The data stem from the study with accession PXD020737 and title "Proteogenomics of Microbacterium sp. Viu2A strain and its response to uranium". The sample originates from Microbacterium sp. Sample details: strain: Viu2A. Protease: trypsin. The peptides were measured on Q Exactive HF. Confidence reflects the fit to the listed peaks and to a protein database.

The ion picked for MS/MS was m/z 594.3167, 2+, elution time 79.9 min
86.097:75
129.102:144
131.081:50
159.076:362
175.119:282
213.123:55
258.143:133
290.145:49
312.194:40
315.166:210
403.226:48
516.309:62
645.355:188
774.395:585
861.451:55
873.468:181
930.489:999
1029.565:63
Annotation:
mz,ion
175.12,y1
290.15,y2
403.23,y3
516.31,y4
645.36,y5
774.40,y6
873.47,y7
930.49,y8
1029.57,y9
159.08,b2
258.14,b3
315.17,b4
131.08,a2
86.10,immonium L/I
Best candidate: TGVGVEELLDR (99%)
PTMs: none | Formula: C50H86N14O19 | Bonds covered: 9 of 10 | Protein: Elongation factor 4 (lepA, A0AAJ5VDQ4) | Neutral mass: 1186.619 Da